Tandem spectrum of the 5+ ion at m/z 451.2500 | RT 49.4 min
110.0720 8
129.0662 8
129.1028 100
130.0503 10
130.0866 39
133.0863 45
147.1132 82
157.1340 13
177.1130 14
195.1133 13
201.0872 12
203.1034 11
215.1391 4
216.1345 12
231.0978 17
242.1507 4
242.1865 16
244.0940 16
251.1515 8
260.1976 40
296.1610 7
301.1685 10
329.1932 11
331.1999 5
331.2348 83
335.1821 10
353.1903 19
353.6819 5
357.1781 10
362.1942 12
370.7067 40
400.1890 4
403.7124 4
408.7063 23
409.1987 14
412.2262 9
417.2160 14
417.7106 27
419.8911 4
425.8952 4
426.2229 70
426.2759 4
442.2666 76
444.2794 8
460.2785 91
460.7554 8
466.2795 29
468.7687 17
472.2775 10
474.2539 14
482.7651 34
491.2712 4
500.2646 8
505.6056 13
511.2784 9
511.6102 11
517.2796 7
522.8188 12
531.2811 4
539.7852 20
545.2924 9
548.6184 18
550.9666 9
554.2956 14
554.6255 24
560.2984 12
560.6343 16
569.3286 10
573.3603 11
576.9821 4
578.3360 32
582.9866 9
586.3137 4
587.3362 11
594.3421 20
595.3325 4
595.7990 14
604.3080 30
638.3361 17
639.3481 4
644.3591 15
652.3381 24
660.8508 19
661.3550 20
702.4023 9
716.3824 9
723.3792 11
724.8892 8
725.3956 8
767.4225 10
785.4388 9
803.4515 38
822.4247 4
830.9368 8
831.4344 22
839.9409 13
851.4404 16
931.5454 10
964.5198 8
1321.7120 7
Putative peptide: SKHLQEQLNELKTEIEALK via the M+1 peak [0.90]
Modified residues: none; Chemical formula: C98H167N27O33; Theoretical neutral mass: 2250.2220 Da; Protein match: Merlin (NF2, P35240); Position in protein: 532-550; Species: Homo sapiens; Observed mass: 2251.214 Da (M+1 peak); Residues the ladder does not order: S1-K2
Matched peaks: 110.0720 -> imm(H), 129.1028 -> y1-18, 130.0866 -> y1-17, 147.1132 -> y1, 201.0872 -> int(EA), 203.1034 -> int(TE-28), 216.1345 -> b2, 231.0978 -> int(TE), 242.1507 -> int(LQ), 242.1865 -> y2-18, 244.0940 -> int(NE), 251.1515 -> int(HL), 260.1976 -> y2, 331.2348 -> y3, 335.1821 -> b3-18, 353.1903 -> b3, 353.6819 -> b6-17^2, 357.1781 -> int(LNE), 362.1942 -> b6^2, 417.2160 -> b7-18^2, 417.7106 -> b7-17^2, 426.2229 -> b7^2, 442.2666 -> y4-18, 460.2785 -> y4, 466.2795 -> b4, 472.2775 -> int(ELKT), 474.2539 -> b8-17^2, 482.7651 -> b8^2, 517.2796 -> b13^3, 522.8188 -> y9^2, 539.7852 -> b9^2, 560.2984 -> b14^3, 560.6343 -> b14^3 13C, 573.3603 -> y5, 578.3360 -> y10-18^2, 587.3362 -> y10^2, 594.3421 -> b5, 595.7990 -> b10-17^2, 604.3080 -> b10^2, 644.3591 -> y11^2, 652.3381 -> b11-17^2, 660.8508 -> b11^2, 661.3550 -> b11^2 13C, 702.4023 -> y6, 716.3824 -> b12-17^2, 723.3792 -> b6, 724.8892 -> b12^2, 725.3956 -> b12^2 13C, 785.4388 -> y7-18, 803.4515 -> y7, 830.9368 -> b14-18^2, 831.4344 -> b14-17^2, 839.9409 -> b14^2, 851.4404 -> b7, 931.5454 -> y8, 964.5198 -> b8

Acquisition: In terms of species, the sample is from Homo sapiens. Protease: trypsin. Note that fragmentation was by HCD.